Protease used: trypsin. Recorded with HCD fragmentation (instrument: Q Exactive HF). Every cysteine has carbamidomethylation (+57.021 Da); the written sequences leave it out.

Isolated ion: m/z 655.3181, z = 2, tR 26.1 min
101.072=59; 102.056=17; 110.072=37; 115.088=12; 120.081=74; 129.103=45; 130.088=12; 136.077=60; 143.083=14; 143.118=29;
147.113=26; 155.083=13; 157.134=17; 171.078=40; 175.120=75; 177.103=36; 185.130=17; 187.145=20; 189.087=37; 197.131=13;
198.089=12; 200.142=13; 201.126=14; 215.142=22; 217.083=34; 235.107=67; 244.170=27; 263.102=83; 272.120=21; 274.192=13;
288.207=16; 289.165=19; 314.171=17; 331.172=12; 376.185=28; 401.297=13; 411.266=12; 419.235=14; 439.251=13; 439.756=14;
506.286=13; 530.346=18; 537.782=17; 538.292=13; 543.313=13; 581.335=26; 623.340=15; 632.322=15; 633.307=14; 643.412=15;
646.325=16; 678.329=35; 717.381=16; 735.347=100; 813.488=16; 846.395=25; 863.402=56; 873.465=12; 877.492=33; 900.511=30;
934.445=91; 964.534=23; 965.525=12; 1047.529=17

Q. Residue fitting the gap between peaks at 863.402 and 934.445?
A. Delta = 71.043; match: alanine (A) (residue mass 71.037).

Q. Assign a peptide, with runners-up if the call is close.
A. N(+0.98)FIAQGPYENR (good, 95%)

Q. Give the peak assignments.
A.
* 101.072 = Q immonium
* 102.056 = E immonium
* 120.081 = F immonium
* 136.077 = Y immonium
* 175.120 = y_1+
* 235.107 = a_2+
* 263.102 = b_2+
* 289.165 = y_2+
* 376.185 = b_3+
* 678.329 = y_5+
* 735.347 = y_6+
* 846.395 = y_7-NH3+
* 863.402 = y_7+
* 934.445 = y_8+
* 1047.529 = y_9+

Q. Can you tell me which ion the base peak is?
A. The peak at m/z 735.347 is the ion y_6+, which here means the last 6 residues (GPYENR), charge 1+.

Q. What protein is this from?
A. V-type proton ATPase subunit B, brain isoform (ATP6V1B2, P21281), residues 461 to 471.